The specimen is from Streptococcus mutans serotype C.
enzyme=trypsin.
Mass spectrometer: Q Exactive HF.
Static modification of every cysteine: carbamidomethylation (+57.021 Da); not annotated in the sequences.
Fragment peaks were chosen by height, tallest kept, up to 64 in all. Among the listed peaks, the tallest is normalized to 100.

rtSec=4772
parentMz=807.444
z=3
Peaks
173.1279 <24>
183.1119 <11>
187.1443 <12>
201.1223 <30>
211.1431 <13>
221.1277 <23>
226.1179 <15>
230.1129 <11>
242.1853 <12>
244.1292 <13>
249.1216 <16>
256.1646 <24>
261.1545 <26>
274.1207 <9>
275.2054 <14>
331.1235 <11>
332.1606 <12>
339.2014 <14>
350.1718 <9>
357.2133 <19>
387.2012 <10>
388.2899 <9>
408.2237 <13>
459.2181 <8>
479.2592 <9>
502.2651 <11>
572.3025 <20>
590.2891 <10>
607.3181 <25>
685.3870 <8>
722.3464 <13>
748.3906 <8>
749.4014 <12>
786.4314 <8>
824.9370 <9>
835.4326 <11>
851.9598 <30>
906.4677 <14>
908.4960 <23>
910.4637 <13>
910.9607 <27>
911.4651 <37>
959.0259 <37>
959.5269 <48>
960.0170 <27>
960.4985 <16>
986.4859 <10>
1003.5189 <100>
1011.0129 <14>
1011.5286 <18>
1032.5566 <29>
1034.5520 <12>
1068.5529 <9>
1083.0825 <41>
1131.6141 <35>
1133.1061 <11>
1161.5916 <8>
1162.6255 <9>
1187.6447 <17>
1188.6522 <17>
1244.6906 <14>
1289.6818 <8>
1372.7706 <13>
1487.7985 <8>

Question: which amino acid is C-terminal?
Lysine, symbol K.

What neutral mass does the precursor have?
2419.310 Da, from (m/z − 1.00728) × 3.

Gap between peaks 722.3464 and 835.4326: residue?
That is a gap of 113.0862, so it matches leucine or isoleucine (L/I) (residue mass 113.0841).

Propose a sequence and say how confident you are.
GVVTFTISQDKIKPALDQAFNK [almost certain, 99%]

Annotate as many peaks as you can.
int. VT-CO 173.1279; int. VT-H2O 183.1119; int. VT 201.1223; int. TF-CO 221.1277; int. KI 242.1853; y2-NH3 244.1292; int. TF 249.1216; b3 256.1646; y2 261.1545; int. SQD 331.1235; int. TFT-H2O 332.1606; b4-H2O 339.2014; int. TFT 350.1718; b4 357.2133; y3 408.2237; int. SQDK 459.2181; y4 479.2592; y9++ 502.2651; y5-NH3 590.2891; y5 607.3181; y6 722.3464; y7 835.4326; y15++ 851.9598; y8 906.4677; y16++ 908.4960; y17++ 959.0259; y17++ isotope 959.5269; y9-NH3 986.4859; y9 1003.5189; y18++ 1032.5566; y19++ 1083.0825; y10 1131.6141; y11 1244.6906

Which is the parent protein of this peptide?
Trigger factor (tig, Q8CWZ6), residues 13 to 34.

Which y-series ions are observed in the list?
y2, y3, y4, y5, y6, y7, y8, y9, y10, y11, y15, y16, y17, y18 and y19.